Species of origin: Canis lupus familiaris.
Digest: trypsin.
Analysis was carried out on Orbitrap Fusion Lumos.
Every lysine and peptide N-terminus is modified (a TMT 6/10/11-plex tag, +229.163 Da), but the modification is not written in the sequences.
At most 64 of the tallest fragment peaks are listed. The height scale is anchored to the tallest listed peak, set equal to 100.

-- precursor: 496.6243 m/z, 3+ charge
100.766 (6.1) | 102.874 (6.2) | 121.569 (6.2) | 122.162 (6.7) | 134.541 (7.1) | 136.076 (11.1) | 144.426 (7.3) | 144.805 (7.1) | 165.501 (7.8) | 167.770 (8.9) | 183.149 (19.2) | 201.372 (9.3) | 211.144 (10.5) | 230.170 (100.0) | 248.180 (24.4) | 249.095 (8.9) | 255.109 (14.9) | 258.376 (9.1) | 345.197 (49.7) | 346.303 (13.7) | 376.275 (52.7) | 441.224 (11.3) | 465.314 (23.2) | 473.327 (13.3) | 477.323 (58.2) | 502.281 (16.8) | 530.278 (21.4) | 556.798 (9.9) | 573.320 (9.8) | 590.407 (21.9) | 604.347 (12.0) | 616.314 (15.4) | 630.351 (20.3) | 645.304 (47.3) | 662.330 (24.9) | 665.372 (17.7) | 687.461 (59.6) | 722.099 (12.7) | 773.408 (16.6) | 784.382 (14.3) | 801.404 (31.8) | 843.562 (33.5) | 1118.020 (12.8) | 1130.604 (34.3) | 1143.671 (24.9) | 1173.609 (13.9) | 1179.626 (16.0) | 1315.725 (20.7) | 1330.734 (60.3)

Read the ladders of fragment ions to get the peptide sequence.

In neutral form, the 3+ precursor at m/z 496.6243 has a mass of 1486.851 Da.

y series from the C-terminal end, starting value H2O + H+ (19.018):
y1 376.275: +357.257 = K(+229.16)
y2 477.323: +101.048 = T
y3 590.407: +113.084 = L/I
y4 687.461: +97.054 = P
y5 843.562: +156.101 = R
y ion 1143.671: +300.109 = perhaps H + Y, or N + W (order unknown)
Difference between MH+ and the last y ion: 344.19 = D with the terminal +229.16

b series, read from the N-terminus, beginning at a proton (1.007):
b1 345.197: +344.190 = D with the terminal +229.16
b3 530.278: +185.081 = perhaps A + N, or G + Q (order unknown)
b4 645.304: +115.026 = D
b5 801.404: +156.100 = R

From these steps alone: D(185.081 Da)DRPLTK. L is written for L/I.

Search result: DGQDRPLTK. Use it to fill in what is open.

GQ accounts for the 185.081 gap (calc. 185.080).
Calculated mass 1486.851 Da; observed 1486.851 Da.

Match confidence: 99%
Fragment matches:
  376.275 y1
  477.323 y2
  590.407 y3
  687.461 y4
  843.562 y5
  1143.671 y8
  345.197 b1
  530.278 b3
  645.304 b4
  801.404 b5
  556.798 b8++
  784.382 b5-NH3
  441.224 b6-NH3++
  502.281 a3
  773.408 a5
  183.149 PL-CO internal
  211.144 PL internal
  230.170 whole tag